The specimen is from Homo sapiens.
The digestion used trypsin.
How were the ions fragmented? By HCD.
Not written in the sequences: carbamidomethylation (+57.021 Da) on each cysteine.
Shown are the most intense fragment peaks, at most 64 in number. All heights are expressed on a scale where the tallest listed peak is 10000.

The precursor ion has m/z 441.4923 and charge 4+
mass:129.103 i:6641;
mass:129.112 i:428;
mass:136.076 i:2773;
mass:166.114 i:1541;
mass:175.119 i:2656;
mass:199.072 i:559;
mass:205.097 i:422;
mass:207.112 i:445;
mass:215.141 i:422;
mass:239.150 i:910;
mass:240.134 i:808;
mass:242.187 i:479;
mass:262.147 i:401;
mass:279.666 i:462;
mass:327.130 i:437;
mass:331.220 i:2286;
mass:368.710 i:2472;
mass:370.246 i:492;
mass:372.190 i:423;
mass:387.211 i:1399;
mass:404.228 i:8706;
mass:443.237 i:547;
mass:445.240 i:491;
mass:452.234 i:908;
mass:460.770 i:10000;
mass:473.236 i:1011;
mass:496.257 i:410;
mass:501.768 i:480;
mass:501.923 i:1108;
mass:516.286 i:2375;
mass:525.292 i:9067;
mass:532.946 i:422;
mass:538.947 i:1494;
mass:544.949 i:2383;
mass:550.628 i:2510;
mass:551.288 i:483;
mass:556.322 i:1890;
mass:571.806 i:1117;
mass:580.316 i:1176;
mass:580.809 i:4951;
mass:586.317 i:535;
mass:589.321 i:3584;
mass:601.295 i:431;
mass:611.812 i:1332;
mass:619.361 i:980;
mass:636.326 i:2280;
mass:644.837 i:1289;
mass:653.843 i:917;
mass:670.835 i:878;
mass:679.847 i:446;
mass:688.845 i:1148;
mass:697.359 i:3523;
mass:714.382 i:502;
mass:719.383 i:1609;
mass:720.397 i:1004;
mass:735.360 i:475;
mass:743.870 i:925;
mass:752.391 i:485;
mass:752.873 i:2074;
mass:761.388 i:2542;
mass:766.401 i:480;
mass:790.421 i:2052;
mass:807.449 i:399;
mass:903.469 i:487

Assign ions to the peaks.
{"y1 +R": 175.12, "y2 +R": 331.22, "y2^2+": 166.11, "y5^2+ +YLE": 368.71, "y6 +A": 807.45, "y6^2+": 404.23, "y7^2+ +L": 460.77, "y8^2+ +E": 525.29, "y9^2+ +Q": 589.32, "y10^2+ +E": 653.84, "y11^2+ +S": 697.36, "y12^2+ +Q": 761.39, "y13^3+ +K": 550.63, "b2 +IK": 242.19, "b3 +Q": 370.25, "b5 +SE": 586.32, "b6 +Q": 714.38, "y3-17": 443.24, "y4-17": 556.32, "y5-17": 719.38, "y6-17": 790.42, "y8-18^2+": 516.29, "y9-18^2+": 580.32, "y9-17^2+": 580.81, "y10-18^2+": 644.84, "y11-17^2+": 688.85, "y12-17^2+": 752.87, "int KQSE": 473.24, "immonium Y": 136.08}

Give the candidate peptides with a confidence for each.
IKQSEQELAYLERR - high

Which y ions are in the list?
y1, y2, y5, y6, y7, y8, y9, y10, y11, y12 and y13.